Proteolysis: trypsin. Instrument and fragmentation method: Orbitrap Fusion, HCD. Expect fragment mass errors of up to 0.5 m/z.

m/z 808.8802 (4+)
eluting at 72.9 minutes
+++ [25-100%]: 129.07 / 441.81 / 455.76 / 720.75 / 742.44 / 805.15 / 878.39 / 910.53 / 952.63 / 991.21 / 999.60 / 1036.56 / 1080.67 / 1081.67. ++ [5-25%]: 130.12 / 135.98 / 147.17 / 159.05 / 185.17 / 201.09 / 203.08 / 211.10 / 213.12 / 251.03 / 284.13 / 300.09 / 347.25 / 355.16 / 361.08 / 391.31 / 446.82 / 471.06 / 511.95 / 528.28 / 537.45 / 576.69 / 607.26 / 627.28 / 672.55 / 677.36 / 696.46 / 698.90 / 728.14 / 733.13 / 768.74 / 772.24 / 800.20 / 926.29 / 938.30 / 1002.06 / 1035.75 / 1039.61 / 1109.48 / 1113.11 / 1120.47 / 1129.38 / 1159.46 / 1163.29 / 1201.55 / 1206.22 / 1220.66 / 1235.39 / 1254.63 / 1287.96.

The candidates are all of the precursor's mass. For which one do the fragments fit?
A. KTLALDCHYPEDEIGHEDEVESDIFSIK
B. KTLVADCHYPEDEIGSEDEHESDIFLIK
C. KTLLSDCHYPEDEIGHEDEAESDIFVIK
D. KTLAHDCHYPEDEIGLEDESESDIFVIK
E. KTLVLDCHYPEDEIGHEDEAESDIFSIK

E fits best. The b and y ions that match come to 9 for A, 6 for B, 9 for C, 8 for D and 19 for E.

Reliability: 0.99
Annotated peaks:
1080.67,y(19)++
129.07,y(1)-H2O
455.76,b(8)++
720.75,y(19)+++
926.29,b(16)++
938.30,y(8)
135.98,immonium Y
772.24,b(13)++
147.17,y(1)
627.28,y(11)++
1235.39,y(11)-H2O
607.26,y(5)
347.25,y(3)
1120.47,y(10)-H2O